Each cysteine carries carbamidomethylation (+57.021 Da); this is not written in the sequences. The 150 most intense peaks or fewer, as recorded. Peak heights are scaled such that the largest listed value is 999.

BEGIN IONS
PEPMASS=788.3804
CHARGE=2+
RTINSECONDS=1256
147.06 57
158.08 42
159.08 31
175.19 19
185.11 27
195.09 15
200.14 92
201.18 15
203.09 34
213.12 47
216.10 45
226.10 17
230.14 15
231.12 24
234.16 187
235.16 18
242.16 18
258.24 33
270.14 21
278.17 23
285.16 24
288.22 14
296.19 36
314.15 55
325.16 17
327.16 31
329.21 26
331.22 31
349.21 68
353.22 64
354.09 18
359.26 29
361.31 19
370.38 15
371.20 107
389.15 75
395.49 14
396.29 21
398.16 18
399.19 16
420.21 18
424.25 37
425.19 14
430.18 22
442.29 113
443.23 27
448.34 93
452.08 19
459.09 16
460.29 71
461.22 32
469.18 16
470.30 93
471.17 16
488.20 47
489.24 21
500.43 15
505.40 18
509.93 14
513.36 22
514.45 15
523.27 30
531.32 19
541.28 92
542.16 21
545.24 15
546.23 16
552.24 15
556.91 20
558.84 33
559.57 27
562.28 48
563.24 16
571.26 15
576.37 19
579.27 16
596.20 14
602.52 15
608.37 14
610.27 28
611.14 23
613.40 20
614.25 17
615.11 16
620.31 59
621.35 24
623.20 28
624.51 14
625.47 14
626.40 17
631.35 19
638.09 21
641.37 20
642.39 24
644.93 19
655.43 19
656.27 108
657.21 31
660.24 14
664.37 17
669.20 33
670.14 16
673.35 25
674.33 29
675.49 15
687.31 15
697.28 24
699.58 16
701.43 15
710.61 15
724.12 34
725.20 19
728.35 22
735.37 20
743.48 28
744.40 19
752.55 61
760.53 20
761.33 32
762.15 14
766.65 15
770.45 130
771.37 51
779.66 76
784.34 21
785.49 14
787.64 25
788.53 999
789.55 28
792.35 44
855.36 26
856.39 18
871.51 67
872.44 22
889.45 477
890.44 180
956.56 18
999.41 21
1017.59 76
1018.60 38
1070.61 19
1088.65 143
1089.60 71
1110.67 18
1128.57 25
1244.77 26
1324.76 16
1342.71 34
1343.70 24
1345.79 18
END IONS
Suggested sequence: ETTGVAKPGDGDVDSK
P(correct): 99%
Modified residues: none
Theoretical neutral mass: 1574.7424 Da
Precursor mass error: +2.4 ppm
Explained intensity: 41%
Cleavages seen: 12 of 15
Source protein: Uncharacterized protein (Tb05.30F7.370, Q57VF6)
Measured neutral mass: 1574.746 Da
Residues whose order the peaks leave open: E1-T2, T3-G4, G11-D12
Annotation: y1 at 147.06, a2 at 203.09, b2-H2O at 213.12, y2-H2O at 216.10, b2 at 231.12, y2 at 234.16, b3-H2O at 314.15, y3-H2O at 331.22, y3 at 349.21, b4-H2O at 371.20, b4 at 389.15, y4 at 448.34, a5 at 460.29, b5-H2O at 470.30, b5-H2O+i at 471.17, b5 at 488.20, b5+i at 489.24, a6 at 531.32, b6-H2O at 541.28, b6-H2O+i at 542.16, y5-NH3 at 546.23, y6 at 620.31, y6+i at 621.35, b7 at 687.31, y7 at 735.37, p-H2O^2 at 779.66, y8 at 792.35, y9-H2O at 871.51, y9 at 889.45, y9+i at 890.44, b10 at 956.56, y10 at 1017.59, y10+i at 1018.60, y11 at 1088.65, y11+i at 1089.60, b12 at 1128.57, b14 at 1342.71, b14+i at 1343.70, y14 at 1345.79

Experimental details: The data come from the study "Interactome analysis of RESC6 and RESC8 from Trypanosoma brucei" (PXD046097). The sample was sourced from Trypanosoma brucei. Conditions of this sample: strain: procyclic form 29-13; material: mitochondrial extract; extract: streptavidin pulldown of biotinylated proteins; genotype: RESC8-TurboID, RESC14 RNAi. The proteins had been digested by trypsin. Instrument: Orbitrap Fusion Lumos; fragmentation: HCD. Fragment masses are of low resolution, good to about 0.5 m/z.